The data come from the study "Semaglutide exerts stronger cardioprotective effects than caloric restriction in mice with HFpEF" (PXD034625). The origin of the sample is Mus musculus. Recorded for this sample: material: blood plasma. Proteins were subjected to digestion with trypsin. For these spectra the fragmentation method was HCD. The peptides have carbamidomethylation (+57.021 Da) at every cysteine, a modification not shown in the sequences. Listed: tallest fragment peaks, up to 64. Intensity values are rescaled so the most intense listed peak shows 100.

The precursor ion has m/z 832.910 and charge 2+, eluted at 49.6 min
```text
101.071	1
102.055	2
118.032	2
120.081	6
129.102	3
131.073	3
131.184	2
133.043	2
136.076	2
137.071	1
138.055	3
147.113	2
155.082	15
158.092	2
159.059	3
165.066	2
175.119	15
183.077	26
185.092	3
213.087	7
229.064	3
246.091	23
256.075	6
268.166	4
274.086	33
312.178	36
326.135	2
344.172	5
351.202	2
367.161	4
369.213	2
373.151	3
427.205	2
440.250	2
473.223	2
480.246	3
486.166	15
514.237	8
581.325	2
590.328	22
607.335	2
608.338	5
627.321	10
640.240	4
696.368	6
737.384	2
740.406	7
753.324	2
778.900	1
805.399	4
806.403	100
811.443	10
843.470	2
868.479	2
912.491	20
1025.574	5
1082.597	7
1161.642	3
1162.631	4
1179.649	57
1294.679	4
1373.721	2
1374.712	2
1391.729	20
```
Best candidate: (+26)-CSPDPGLTALLSDHR
Posterior probability: 90%
Next best: none close
Theoretical neutral mass: 1663.7988 Da | Explained intensity: 66% | Stretches of unproven order: C1-S2
Fragment ions: imm C(cam) (133.043) | int PG (155.082) | y1-NH3+ (158.092) | a1+ (159.059) | y1+ (175.119) | int SP (185.092) | int PD (213.087) | a2+ (246.091) | b2-H2O+ (256.075) | int PGL (268.166) | b2+ (274.086) | y2+ (312.178) | int PDPG (367.161) | int PGLT (369.213) | y3+ (427.205) | int PGLTA (440.250) | int PDPGL (480.246) | b4+ (486.166) | y4+ (514.237) | y11-H2O++ (581.325) | y11++ (590.328) | y5+ (627.321) | b6+ (640.240) | y13++ (696.368) | y6+ (740.406) | b7+ (753.324) | y7+ (811.443) | y8+ (912.491) | y9+ (1025.574) | y10+ (1082.597) | y11-H2O+ (1161.642) | y11-NH3+ (1162.631) | y11+ (1179.649) | y12+ (1294.679) | y13-H2O+ (1373.721) | y13-NH3+ (1374.712) | y13+ (1391.729)